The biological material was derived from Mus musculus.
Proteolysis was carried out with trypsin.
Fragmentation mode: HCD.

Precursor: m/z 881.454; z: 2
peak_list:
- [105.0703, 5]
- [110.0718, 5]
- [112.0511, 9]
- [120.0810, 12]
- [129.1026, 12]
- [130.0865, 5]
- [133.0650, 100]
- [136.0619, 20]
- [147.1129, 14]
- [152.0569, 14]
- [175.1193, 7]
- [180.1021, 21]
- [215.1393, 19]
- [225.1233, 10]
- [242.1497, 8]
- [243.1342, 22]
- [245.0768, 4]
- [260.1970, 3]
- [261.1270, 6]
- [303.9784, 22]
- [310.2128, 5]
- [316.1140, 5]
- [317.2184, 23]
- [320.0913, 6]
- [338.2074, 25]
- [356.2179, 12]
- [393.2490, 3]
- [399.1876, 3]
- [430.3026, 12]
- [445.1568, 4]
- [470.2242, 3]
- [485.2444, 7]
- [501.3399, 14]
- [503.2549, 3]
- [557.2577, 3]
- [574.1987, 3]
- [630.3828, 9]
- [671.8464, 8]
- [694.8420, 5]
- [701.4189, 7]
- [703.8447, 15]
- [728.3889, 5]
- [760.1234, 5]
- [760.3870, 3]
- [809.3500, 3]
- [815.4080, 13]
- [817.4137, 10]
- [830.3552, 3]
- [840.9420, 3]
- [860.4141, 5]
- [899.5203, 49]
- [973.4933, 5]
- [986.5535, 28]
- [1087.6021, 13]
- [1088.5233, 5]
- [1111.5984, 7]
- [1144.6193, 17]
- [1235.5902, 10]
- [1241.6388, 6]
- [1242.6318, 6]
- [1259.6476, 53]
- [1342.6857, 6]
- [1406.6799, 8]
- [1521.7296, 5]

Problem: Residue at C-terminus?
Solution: K = lysine.

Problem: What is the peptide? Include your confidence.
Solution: ELLM(ox)N(deam)GTSPTAEAIGLK, confident, 99%

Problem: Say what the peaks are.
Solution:
147.1129  y1
260.1970  y2
317.2184  y3
430.3026  y4
501.3399  y5
630.3828  y6
701.4189  y7
899.5203  y9
986.5535  y10
1087.6021  y11
1144.6193  y12
1259.6476  y13
1406.6799  y14
703.8447  y14^2
760.3870  y15^2
243.1342  b2
356.2179  b3
503.2549  b4
129.1026  y1-H2O
130.0865  y1-NH3
1241.6388  y13-H2O
1242.6318  y13-NH3
1342.6857  y14-CH4SO
671.8464  y14-CH4SO^2
694.8420  y14-H2O^2
728.3889  y15-CH4SO^2
225.1233  b2-H2O
338.2074  b3-H2O
485.2444  b4-H2O
215.1393  a2
242.1497  internal-AIG
261.1270  internal-LM(ox)
320.0913  internal-M(ox)N(deam)G
399.1876  internal-PTAE
470.2242  internal-PTAEA

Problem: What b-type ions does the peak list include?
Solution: b2, b3 and b4.

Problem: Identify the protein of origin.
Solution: Double-stranded RNA-binding protein Staufen homolog 2 (Stau2, Q8CJ67), residues 467 to 483.